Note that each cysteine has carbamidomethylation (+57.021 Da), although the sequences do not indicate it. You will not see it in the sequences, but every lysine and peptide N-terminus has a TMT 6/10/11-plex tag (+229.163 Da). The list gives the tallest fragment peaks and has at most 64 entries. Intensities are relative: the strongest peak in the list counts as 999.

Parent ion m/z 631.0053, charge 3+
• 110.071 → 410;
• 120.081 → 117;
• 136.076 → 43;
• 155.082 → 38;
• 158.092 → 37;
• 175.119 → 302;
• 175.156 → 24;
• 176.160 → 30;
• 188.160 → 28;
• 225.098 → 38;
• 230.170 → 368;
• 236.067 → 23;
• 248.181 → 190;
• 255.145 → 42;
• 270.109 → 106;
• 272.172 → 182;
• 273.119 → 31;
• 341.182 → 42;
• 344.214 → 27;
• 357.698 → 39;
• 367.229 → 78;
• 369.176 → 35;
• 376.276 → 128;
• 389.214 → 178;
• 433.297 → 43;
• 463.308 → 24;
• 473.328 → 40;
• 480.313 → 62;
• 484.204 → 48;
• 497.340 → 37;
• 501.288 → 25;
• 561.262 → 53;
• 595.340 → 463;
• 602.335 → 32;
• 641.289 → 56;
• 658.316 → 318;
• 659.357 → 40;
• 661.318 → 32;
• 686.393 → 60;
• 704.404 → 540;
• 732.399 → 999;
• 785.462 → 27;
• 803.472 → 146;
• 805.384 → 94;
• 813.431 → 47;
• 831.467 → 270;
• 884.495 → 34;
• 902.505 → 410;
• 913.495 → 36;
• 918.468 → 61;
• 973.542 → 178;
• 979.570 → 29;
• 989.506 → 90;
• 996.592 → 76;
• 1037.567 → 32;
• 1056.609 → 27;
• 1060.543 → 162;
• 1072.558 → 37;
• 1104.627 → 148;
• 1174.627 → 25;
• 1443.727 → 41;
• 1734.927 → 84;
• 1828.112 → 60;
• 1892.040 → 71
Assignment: HLDHVAALFPGDVDR
Confidence: 99%
Taxon: Homo sapiens | Precursor neutral mass: 1889.994 Da
Annotation: 732.399 b4; 704.404 a4; 595.340 b3; 110.071 imm(H); 902.505 b6; 230.170 tag ion; 658.316 y6; 175.119 y1; 831.467 b5; 973.542 b7; 389.214 y3; 1060.543 y10; 803.472 a5; 120.081 imm(F); 270.109 internal-PGD; 805.384 y7; 989.506 y9; 367.229 b1; 480.313 b2; 918.468 y8; 641.289 y6-NH3; 561.262 y5; 484.204 internal-PGDVD; 357.698 b4-H2O²⁺; 155.082 internal-PG; 158.092 y1-NH3; 369.176 internal-PGDV; 884.495 b6-H2O; 273.119 y2-NH3

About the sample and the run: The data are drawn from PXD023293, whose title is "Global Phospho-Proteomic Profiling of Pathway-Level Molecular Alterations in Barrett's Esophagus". The biological source of the sample is Homo sapiens. The sample: material: esophageal biopsy; multiplexed: Barrett's esophagus, paired adjacent normal and non-Barrett's control biopsies. The proteins were cleaved with trypsin. Instrument = Q Exactive HF-X. Processing: isotope clusters collapsed and converted to charge 1; other peaks left as measured.